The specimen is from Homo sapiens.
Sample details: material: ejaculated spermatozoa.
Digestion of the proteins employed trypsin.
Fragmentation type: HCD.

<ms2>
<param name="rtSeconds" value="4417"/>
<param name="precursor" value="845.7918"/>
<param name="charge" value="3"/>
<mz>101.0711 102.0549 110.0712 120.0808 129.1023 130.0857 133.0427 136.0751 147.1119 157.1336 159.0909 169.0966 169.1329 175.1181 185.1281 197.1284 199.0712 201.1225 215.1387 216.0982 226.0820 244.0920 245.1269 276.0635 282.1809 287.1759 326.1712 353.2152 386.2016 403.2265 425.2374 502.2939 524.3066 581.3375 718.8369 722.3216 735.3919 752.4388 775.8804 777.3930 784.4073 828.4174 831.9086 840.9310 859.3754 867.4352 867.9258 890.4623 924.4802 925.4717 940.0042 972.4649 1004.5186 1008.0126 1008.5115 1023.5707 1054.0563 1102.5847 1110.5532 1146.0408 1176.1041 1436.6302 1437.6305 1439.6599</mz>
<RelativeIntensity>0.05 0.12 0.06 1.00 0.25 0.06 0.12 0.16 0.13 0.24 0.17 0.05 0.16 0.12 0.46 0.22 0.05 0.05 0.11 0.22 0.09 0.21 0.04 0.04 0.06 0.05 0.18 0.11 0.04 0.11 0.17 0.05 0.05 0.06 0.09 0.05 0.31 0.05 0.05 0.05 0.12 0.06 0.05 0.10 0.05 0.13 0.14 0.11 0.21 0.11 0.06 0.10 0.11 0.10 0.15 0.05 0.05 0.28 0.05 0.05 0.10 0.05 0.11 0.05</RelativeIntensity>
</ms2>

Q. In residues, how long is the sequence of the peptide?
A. It has 22 residues.

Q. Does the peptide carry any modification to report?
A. No.

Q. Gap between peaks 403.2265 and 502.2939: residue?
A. Observed 99.0674, residue mass 99.0684, matched to valine (V).

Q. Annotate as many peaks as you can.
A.
120.0808 → imm. F
185.1281 → b2
735.3919 → y19 3+
1102.5847 → y19 2+
129.1023 → y1-H2O
157.1336 → a2
197.1284 → internal-PV
924.4802 → y8
425.2374 → y7-H2O 2+
159.0909 → imm. W
169.1329 → internal-PV-CO
1008.5115 → b18-H2O 2+
147.1119 → y1
102.0549 → imm. E
784.4073 → y20 3+
403.2265 → y3
890.4623 → y15 2+
1004.5186 → y17 2+
840.9310 → y14 2+
1176.1041 → y20 2+
110.0712 → imm. H
940.0042 → y16 2+
130.0857 → y1-NH3
502.2939 → y4
1110.5532 → y9
101.0711 → imm. Q
1054.0563 → y18 2+
1439.6599 → y12
752.4388 → y6
524.3066 → internal-PVEVV
245.1269 → internal-FP
386.2016 → y3-NH3

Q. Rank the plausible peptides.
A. LAFPVEVVKLEEAWGDHLVQQK (confident, 99%)